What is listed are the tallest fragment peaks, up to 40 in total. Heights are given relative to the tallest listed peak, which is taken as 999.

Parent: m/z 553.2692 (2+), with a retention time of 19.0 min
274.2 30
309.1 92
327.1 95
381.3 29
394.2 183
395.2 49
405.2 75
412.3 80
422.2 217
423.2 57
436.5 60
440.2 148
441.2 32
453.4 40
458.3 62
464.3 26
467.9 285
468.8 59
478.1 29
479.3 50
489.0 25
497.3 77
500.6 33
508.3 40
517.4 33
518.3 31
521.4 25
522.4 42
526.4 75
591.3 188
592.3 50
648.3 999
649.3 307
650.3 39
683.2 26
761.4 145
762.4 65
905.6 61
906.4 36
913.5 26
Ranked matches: {"EAGSIGGEMVR": "99%"}
Backbone bonds with an ion: 6 of 10
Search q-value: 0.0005
Measured neutral mass: 1104.524 Da
Interpreted peaks:
274.2 30 y2+
309.1 92 unassigned
327.1 95 b4-H2O+
381.3 29 y7++
394.2 183 unassigned
395.2 49 unassigned
405.2 75 y3+
412.3 80 unassigned
422.2 217 unassigned
423.2 57 unassigned
436.5 60 unassigned
440.2 148 b5-H2O+
441.2 32 b5-H2O+ isotope
453.4 40 y9++
458.3 62 b5+
464.3 26 unassigned
467.9 285 unassigned
468.8 59 unassigned
478.1 29 unassigned
479.3 50 unassigned
489.0 25 unassigned
497.3 77 b6-H2O+
500.6 33 unassigned
508.3 40 unassigned
517.4 33 unassigned
518.3 31 unassigned
521.4 25 unassigned
522.4 42 unassigned
526.4 75 unassigned
591.3 188 y5+
592.3 50 y5+ isotope
648.3 999 y6+
649.3 307 y6+ isotope
650.3 39 unassigned
683.2 26 b8-H2O+
761.4 145 y7+
762.4 65 y7+ isotope
905.6 61 y9+
906.4 36 y9+ isotope
913.5 26 b10-H2O+

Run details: Experimental condition: organism: Mus musculus gut microbiota; material: stool; treatment: 15N-labelled diet; mixture: labelled sample plus unlabelled day 0 reference. Enzyme used for proteolysis: trypsin. Fragment spectra were generated by CID and measured on LTQ Orbitrap Elite. Fragment tolerance: 0.5 m/z.